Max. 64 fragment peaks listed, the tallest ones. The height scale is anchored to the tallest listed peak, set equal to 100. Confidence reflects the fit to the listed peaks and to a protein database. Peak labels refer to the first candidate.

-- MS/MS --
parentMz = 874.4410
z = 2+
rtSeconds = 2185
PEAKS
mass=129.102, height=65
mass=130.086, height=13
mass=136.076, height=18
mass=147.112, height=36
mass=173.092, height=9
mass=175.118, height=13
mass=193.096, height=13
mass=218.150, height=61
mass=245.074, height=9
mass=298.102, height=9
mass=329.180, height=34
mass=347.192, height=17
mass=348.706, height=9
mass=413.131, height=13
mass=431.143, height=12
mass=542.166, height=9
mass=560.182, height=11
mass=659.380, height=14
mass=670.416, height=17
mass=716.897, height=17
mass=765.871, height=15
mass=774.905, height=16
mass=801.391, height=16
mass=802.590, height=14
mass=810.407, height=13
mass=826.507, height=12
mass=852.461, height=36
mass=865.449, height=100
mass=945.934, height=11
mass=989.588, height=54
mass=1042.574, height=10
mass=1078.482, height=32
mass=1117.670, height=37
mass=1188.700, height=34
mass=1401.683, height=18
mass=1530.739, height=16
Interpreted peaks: y(1)-H2O+ = 129.102 | y(1)-NH3+ = 130.086 | imm. Y = 136.076 | y(1)+ = 147.112 | a(2)+ = 173.092 | y(2)+ = 218.150 | b(3)-H2O+ = 298.102 | y(3)-H2O+ = 329.180 | y(3)+ = 347.192 | b(4)-H2O+ = 413.131 | b(4)+ = 431.143 | b(5)-H2O+ = 542.166 | b(5)+ = 560.182 | y(11)++ = 659.380 | y(6)+ = 670.416 | y(12)++ = 716.897 | b(13)++ = 765.871 | b(14)++ = 801.391 | y(7)+ = 826.507 | precursor-H2O++ = 865.449 | y(8)+ = 989.588 | b(9)+ = 1078.482 | y(9)+ = 1117.670 | y(10)+ = 1188.700 | b(12)+ = 1401.683 | b(13)+ = 1530.739
Peptide matches: {"EADDEAKYRPLIEAK": "90%"}
Mods: none
Elemental formula: C76H122N20O27
Mass error: -6.5 ppm
Cleavages seen: 10 of 14
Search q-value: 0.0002
Protein: ATP synthase subunit d, mitochondrial (DPMN_025155, A0A9D4LQS5)
Precursor neutral mass: 1746.867 Da
Residues whose order the peaks leave open: E1-D3, P10-I12

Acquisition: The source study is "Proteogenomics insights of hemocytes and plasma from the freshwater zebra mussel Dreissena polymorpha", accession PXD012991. The analysed material came from Dreissena polymorpha. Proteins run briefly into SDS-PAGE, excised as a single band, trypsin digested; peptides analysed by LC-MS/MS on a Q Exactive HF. Digestion enzyme: trypsin.